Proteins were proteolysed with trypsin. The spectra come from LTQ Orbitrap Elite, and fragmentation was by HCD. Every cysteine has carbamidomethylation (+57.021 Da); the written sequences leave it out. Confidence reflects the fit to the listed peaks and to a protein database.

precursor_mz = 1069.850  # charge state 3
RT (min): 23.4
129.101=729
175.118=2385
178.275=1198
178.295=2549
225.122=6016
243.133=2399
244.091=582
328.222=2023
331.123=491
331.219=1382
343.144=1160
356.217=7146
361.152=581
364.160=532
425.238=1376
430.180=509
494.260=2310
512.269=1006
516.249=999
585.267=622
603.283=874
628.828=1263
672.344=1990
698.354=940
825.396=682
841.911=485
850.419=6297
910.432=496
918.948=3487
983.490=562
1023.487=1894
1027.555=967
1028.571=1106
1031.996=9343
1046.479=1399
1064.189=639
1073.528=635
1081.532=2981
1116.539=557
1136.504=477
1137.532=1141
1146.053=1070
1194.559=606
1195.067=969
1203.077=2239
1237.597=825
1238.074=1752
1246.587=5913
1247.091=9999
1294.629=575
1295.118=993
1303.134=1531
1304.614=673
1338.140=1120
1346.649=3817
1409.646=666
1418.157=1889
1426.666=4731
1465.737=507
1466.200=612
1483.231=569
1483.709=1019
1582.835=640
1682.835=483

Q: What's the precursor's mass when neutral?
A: Take the m/z, subtract 1.00728, multiply what remains by 3, and you get 3206.528 Da.

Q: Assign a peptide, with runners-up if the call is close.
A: [Acetyl]-SLICSISNEVPEHPCVSPVSNHVYERR - confident

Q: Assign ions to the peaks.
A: 175.12 (y1 +R) | 331.22 (y2 +R) | 628.83 (y10++) | 672.34 (y11++ +S) | 850.42 (y14++ +PCV) | 918.95 (y15++ +H) | 1032.00 (y17++ +PE) | 1081.53 (y18++ +V) | 1146.05 (y19++ +E) | 1203.08 (y20++ +N) | 1246.59 (y21++ +S) | 1303.13 (y22++ +I) | 1346.65 (y23++ +S) | 1426.67 (y24++ +C) | 243.13 (b2 +[Acetyl]-SL) | 356.22 (b3 +I) | 516.25 (b4 +C) | 603.28 (b5 +S) | 1046.48 (b9) | 841.91 (y14-NH3++) | 910.43 (y15-NH3++) | 1023.49 (y17-NH3++) | 1137.53 (y19-NH3++) | 1194.56 (y20-NH3++) | 1237.60 (y21-H2O++) | 1238.07 (y21-NH3++) | 1294.63 (y22-NH3++) | 1338.14 (y23-NH3++) | 1418.16 (y24-NH3++) | 225.12 (b2-H2O) | 585.27 (b5-H2O) | 698.35 (b6-H2O) | 328.22 (a3) | 244.09 (internal NE) | 331.12 (internal SNE) | 343.14 (internal ICS-H2O) | 361.15 (internal ICS) | 364.16 (internal PEH) | 1195.07 (y20-NH3++ isotope) | 1247.09 (y21++ isotope)

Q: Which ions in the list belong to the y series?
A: y1, y2, y10, y11, y14, y15, y17, y18, y19, y20, y21, y22, y23 and y24.